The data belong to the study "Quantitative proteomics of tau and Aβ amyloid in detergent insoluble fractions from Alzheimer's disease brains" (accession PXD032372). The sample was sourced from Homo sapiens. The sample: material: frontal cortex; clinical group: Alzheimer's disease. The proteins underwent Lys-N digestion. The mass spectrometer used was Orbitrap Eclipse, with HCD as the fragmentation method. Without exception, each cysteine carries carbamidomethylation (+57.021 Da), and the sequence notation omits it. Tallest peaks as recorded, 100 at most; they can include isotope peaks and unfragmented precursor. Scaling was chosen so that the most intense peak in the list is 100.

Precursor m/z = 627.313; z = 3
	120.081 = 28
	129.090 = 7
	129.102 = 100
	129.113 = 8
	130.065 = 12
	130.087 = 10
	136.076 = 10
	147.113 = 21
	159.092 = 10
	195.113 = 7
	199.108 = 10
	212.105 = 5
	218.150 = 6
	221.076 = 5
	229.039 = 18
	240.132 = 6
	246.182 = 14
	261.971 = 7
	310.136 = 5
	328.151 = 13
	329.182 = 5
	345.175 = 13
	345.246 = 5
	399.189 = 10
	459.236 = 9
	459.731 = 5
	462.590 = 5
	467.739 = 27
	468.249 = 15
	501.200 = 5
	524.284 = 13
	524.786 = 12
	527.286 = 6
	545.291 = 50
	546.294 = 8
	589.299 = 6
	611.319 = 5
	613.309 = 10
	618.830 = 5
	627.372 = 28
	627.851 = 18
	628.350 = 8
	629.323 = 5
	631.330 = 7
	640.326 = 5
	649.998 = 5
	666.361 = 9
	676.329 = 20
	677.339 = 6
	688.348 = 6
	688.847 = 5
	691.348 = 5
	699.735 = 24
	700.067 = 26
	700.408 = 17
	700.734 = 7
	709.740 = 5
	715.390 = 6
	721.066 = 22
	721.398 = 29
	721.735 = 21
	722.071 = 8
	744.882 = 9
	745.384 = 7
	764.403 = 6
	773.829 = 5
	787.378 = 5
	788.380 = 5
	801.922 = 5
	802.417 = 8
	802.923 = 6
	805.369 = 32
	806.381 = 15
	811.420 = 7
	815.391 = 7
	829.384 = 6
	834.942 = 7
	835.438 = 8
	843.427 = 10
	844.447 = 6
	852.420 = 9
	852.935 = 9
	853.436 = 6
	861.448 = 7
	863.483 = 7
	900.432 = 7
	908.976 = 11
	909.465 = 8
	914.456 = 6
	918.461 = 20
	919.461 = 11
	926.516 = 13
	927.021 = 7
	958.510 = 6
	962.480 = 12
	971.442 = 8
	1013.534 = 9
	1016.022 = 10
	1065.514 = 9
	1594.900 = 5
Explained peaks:
y1 +K	147.113
y2 +A	218.150
y5 +PTE	545.291
y6 +M	676.329
y7 +E	805.369
y8 +I	918.461
y8^2	459.731
y9 +F	1065.514
b5	629.323
b6 +W	815.391
b7 +F	962.480
y1-H2O	129.102
y1-NH3	130.087
y3-H2O	329.182
y5-H2O	527.286
y7-H2O	787.378
y8-H2O	900.432
b2-H2O	240.132
b5-H2O	611.319
internal PTE-H2O	310.136
internal PTE	328.151
internal PTEA	399.189
imm. F	120.081
imm. W	159.092
y5 M+1	546.294
y8 M+1	919.461
Call: KEQKDWFIEMPTEAK, probability 99%
Intensity explained: 37% | Bond coverage: 8 of 14 | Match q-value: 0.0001 | Taxon: Homo sapiens | Observed mass: 1878.917 Da